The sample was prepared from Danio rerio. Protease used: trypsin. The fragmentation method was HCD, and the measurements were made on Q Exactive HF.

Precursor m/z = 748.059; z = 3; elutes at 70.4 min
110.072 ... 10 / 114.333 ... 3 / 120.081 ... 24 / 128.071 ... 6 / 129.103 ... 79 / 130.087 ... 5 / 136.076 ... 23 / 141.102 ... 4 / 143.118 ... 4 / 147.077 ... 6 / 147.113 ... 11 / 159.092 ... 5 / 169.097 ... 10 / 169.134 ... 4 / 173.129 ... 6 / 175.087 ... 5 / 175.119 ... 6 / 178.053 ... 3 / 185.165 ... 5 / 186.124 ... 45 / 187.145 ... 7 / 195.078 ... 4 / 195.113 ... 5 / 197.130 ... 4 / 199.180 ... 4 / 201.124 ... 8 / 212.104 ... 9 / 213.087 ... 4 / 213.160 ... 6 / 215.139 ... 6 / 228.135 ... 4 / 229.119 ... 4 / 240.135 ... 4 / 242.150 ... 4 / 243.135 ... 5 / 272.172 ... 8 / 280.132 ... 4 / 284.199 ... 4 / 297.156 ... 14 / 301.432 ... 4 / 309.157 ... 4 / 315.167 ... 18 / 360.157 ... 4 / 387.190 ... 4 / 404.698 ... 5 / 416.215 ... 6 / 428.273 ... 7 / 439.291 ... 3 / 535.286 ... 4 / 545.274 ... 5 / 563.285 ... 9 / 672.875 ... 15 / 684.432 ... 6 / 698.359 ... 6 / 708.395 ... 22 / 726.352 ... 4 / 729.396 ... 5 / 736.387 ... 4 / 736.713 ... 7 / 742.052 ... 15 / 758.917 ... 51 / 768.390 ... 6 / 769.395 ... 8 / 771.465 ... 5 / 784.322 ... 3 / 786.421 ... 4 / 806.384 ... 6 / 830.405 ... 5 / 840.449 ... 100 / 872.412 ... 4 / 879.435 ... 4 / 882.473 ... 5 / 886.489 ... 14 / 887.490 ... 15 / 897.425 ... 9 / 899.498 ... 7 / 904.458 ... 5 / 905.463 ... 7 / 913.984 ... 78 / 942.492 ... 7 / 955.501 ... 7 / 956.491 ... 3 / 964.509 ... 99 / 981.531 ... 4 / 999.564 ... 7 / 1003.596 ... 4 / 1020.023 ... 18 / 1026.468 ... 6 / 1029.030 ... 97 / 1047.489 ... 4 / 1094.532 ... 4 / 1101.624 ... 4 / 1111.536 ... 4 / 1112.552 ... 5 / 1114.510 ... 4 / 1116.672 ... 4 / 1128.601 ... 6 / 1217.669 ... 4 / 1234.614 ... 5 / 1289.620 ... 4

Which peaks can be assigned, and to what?
- y1 +R, 175.119
- y2 +P, 272.172
- y3 +R, 428.273
- y7, 786.421
- y12++, 672.875
- y13++ +A, 708.395
- y14++ +T, 758.917
- y15++ +Y, 840.449
- y16++ +F, 913.984
- y17++ +T, 964.509
- y18++ +E, 1029.030
- b2 +GK, 186.124
- b3 +E, 315.167
- b4 +T, 416.215
- b5 +F, 563.285
- b6 +Y, 726.352
- y6-NH3, 698.359
- y7-NH3, 769.395
- y8-NH3, 882.473
- y16-NH3++, 905.463
- y17-H2O++, 955.501
- y18-H2O++, 1020.023
- b2-NH3, 169.097
- b3-H2O, 297.156
- b5-H2O, 545.274
- a5, 535.286
- p-H2O+++, 742.052
- internal-VL-CO, 185.165
- internal-VL, 213.160
- internal-VLA, 284.199
- immonium F, 120.081
- immonium Y, 136.076

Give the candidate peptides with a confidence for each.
{"GKETFYTAAQFVLATGERPR": "confident"}

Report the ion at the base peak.
That peak, m/z 840.449, is y15++: the last 15 residues (YTAAQFVLATGERPR), charge 2+.

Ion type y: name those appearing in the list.
y1, y2, y3, y7, y12, y13, y14, y15, y16, y17 and y18.

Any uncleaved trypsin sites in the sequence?
Yes, 1; the enzyme did not cut after K2.